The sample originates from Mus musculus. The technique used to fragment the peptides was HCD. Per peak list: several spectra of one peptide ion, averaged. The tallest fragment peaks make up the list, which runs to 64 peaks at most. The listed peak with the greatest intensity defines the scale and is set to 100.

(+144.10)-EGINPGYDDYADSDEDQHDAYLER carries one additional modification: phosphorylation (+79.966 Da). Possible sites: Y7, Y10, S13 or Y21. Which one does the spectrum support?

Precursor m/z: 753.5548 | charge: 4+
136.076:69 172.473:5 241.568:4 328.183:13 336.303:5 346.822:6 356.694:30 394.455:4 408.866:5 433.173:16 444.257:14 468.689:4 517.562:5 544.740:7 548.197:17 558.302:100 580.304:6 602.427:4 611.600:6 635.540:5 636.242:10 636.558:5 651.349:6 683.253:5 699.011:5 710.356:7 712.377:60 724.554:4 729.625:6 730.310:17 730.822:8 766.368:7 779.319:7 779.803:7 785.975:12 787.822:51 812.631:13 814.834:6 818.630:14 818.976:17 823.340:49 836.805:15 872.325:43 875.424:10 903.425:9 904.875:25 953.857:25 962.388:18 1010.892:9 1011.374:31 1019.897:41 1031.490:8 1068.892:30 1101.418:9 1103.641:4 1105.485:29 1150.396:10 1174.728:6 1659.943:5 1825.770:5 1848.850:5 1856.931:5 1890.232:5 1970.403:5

Looking at y13^2 at 836.805 and y14^2 at 872.325, the match is with S13, not with Y10. When tested against y14^2 at 872.325, y16^2 at 1011.374 and y17^2 at 1068.892, the placement at S13 holds and the placement at Y7 does not. Ion evidence (y6 at 766.368, y7 at 903.425 and y8 at 1031.490) fits S13, not Y21. The modification lies on S13, hence (+144.10)-EGINPGYDDYADS(+79.97)DEDQHDAYLER.

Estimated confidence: 0.99
Fragment ions:
m/z 136.076: immonium Y
m/z 433.173: int PGYD
m/z 444.257: b3
m/z 548.197: int PGYDD
m/z 558.302: b4
m/z 580.304: y4
m/z 636.242: y15^3
m/z 651.349: y5
m/z 712.377: b6
m/z 730.310: y12-98^2
m/z 730.822: y12-98^2+i
m/z 766.368: y6
m/z 787.822: y13-98^2
m/z 818.630: y20^3
m/z 818.976: y20^3+i
m/z 823.340: y14-98^2
m/z 836.805: y13^2
m/z 872.325: y14^2
m/z 875.424: b7
m/z 903.425: y7
m/z 904.875: y15-98^2
m/z 953.857: y15^2
m/z 962.388: y16-98^2
m/z 1011.374: y16^2
m/z 1019.897: y17-98^2
m/z 1031.490: y8
m/z 1068.892: y17^2
m/z 1101.418: y18-98^2
m/z 1105.485: b9
m/z 1150.396: y18^2